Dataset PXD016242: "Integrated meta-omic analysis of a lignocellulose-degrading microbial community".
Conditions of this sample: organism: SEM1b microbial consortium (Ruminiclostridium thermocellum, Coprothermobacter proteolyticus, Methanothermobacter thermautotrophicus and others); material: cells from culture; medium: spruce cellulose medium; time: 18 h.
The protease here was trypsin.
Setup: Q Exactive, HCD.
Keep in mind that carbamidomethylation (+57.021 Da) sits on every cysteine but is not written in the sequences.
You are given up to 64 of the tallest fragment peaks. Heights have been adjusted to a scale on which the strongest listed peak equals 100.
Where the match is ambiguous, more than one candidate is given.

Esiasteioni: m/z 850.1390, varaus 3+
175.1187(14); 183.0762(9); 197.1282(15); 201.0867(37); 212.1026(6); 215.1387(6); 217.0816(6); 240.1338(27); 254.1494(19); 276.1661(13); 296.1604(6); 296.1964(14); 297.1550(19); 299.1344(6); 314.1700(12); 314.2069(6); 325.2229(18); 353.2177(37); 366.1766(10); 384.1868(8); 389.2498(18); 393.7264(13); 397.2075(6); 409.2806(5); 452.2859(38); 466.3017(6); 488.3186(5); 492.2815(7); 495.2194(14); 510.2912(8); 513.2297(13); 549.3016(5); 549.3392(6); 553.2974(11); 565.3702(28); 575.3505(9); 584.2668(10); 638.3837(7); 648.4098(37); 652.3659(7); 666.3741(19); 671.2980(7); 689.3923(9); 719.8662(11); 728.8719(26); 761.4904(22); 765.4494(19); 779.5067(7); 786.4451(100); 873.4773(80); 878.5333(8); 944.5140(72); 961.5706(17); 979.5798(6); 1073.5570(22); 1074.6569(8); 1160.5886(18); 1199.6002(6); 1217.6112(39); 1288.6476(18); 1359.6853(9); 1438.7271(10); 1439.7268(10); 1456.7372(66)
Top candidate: EALPVGVVLTIPAAGSEASPNSVITR
Conf.: 0.99
Alternatives: none close
Elemental formula: C112H190N30O37
Share of listed intensity explained: 83%
Bonds covered: 21 of 25
Protein: Iron-containing alcohol dehydrogenase (Cthe_0101, A3DBL3)
Position in protein: 129-154
Protein's organism: Acetivibrio thermocellus
Ions assigned: 786.4451 -> y7 | 873.4773 -> y8 | 944.5140 -> y9 | 1456.7372 -> y15 | 1217.6112 -> y12 | 452.2859 -> int. PVGVV | 201.0867 -> b2 | 353.2177 -> int. PVGV | 565.3702 -> int. PVGVVL | 240.1338 -> int. PAA | 728.8719 -> y15²⁺ | 1073.5570 -> y10 | 297.1550 -> int. PAAG | 254.1494 -> int. PVG | 765.4494 -> b8 | 1160.5886 -> y11 | 389.2498 -> y3 | 1288.6476 -> y13 | 961.5706 -> b10-H2O | 197.1282 -> int. PV | 175.1187 -> y1 | 296.1964 -> int. VLT-H2O | 276.1661 -> y2 | 393.7264 -> y7²⁺ | 513.2297 -> int. PAAGSE | 314.1700 -> b3 | 719.8662 -> y15-H2O²⁺ | 1439.7268 -> y15-H2O isotope | 1438.7271 -> y15-H2O | 1359.6853 -> y14 | 575.3505 -> y5 | 689.3923 -> y6 | 183.0762 -> b2-H2O | 510.2912 -> b5 | 878.5333 -> b9 | 384.1868 -> int. PAAGS | 1074.6569 -> b11-H2O | 492.2815 -> b5-H2O | 979.5798 -> b10 | 215.1387 -> int. LT | 299.1344 -> int. SPN | 217.0816 -> int. SE | 212.1026 -> int. PN | 314.2069 -> int. VLT | 296.1604 -> b3-H2O | 1199.6002 -> y12-H2O | 488.3186 -> y4 | 549.3016 -> b6-H2O